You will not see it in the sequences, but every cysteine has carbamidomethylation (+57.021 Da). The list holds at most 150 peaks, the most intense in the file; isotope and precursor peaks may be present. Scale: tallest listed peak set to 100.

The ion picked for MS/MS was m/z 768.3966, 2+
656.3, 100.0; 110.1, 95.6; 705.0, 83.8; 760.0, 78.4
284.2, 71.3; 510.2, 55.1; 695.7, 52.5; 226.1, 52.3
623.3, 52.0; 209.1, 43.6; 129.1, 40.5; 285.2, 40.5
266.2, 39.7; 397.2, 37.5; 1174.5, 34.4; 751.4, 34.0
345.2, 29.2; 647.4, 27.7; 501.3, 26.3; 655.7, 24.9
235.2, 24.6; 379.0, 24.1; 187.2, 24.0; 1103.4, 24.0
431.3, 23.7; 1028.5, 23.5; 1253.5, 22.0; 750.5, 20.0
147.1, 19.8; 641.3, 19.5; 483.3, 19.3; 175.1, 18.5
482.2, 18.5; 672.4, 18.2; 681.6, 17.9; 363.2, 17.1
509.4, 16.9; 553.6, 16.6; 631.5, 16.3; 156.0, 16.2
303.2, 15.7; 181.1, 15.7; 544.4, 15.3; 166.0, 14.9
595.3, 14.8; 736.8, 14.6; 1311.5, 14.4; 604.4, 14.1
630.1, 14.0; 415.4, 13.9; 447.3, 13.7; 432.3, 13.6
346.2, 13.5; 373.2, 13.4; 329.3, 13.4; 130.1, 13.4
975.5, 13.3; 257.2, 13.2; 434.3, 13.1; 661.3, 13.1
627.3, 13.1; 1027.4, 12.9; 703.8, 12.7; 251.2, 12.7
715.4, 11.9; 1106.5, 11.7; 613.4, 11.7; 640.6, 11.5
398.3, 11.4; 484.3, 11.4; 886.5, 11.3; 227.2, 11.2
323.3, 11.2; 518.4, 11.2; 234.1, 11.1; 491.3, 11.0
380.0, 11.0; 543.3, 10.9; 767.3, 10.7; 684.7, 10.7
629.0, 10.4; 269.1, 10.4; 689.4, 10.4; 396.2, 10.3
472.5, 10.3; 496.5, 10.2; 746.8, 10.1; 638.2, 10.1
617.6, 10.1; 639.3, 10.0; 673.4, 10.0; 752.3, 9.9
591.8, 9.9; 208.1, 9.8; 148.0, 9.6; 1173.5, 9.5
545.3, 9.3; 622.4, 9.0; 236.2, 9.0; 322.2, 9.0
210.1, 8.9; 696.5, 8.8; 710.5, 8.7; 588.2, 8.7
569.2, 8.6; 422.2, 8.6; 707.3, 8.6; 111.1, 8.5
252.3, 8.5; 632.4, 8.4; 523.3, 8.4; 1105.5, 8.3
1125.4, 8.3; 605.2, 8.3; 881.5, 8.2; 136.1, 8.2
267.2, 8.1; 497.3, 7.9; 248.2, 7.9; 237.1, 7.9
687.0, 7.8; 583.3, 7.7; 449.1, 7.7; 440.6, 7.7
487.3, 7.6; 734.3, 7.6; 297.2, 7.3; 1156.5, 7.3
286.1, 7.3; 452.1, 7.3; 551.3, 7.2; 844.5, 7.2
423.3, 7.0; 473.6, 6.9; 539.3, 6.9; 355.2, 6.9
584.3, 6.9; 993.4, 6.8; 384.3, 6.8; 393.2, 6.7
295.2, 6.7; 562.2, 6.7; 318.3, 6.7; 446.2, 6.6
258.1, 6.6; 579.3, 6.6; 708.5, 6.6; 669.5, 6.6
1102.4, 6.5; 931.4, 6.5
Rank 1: KPHAGNSHYLFHK (prob. 0.85) or PKHAGNSHYLFHK (prob. 0.15)
Chemical formula: C71H102N22O17
Share of listed intensity explained: 23%
Organism: Salmonella phage
Assignments for the first candidate: 147.1 (y1); 284.2 (y2); 431.3 (y3); 544.4 (y4); 707.3 (y5); 844.5 (y6); 931.4 (y7); 1102.4 (y9); 1173.5 (y10); 226.1 (b2); 363.2 (b3); 434.3 (b4); 491.3 (b5); 1105.5 (b10); 129.1 (y1-H2O); 266.2 (y2-H2O); 689.4 (y5-H2O); 1156.5 (y10-NH3); 208.1 (b2-H2O); 209.1 (b2-NH3); 345.2 (b3-H2O); 975.5 (b9-NH3); 110.1 (H immonium); 136.1 (Y immonium)

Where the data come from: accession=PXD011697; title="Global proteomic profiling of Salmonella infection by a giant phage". Material from Salmonella phage SPN3US was analysed. Sample conditions: material: cells; medium: M9CA medium with glucose. Proteolytic enzyme: trypsin. Instrument used: Orbitrap Fusion Lumos. Expect fragment mass errors of up to 0.5 m/z.